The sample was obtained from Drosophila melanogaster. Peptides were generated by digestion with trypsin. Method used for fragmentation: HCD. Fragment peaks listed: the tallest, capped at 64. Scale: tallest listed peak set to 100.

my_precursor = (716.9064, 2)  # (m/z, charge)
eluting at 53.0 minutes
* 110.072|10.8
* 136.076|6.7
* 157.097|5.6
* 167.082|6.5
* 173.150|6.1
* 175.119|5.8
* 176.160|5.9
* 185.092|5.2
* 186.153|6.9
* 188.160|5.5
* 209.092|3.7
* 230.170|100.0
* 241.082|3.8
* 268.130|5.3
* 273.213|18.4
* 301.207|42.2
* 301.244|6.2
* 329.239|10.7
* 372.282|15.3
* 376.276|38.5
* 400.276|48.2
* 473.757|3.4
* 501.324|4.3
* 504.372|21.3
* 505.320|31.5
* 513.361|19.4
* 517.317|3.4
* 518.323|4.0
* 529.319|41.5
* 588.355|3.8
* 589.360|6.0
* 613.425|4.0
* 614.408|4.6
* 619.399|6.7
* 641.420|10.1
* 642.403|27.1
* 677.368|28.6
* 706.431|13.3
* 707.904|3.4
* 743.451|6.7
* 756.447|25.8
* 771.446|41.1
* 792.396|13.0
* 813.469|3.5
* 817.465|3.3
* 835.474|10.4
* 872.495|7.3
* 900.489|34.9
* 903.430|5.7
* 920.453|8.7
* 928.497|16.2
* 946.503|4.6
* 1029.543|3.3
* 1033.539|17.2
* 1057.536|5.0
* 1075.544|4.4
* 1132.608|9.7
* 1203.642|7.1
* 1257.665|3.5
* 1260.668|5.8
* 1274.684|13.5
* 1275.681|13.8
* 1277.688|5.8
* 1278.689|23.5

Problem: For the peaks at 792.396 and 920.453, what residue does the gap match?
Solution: The gap amounts to 128.057; the matching residue is glutamine (Q) at residue mass 128.059.

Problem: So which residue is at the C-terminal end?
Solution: Residue: lysine (K).

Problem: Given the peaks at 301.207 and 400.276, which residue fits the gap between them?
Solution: Gap of 99.069 observed, consistent with residue mass 99.068 for valine (V).

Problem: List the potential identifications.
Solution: [+229.1629]-AVLQDGDEK[+229.1629]
Confidence in the match: 99%
Alternatives: none close

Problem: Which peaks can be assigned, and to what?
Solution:
- y1 +K[+229.1629], 376.276
- y2 +E, 505.320
- y4 +GD, 677.368
- y5 +D, 792.396
- y6 +Q, 920.453
- y7 +L, 1033.539
- y8 +V, 1132.608
- b1 +[+229.1629]-A, 301.207
- b2 +V, 400.276
- b3 +L, 513.361
- b4 +Q, 641.420
- b5 +D, 756.447
- b6 +G, 813.469
- b7 +D, 928.497
- b8 +E, 1057.536
- y6-NH3, 903.430
- a1, 273.213
- a2, 372.282
- a4, 613.425
- a8, 1029.543
- precursor-H2O++, 707.904
- whole tag, 230.170

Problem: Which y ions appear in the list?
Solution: y1, y2, y4, y5, y6, y7 and y8.

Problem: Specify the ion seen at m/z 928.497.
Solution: At m/z 928.497: b7, corresponding to the first 7 residues (AVLQDGD), charge 1+.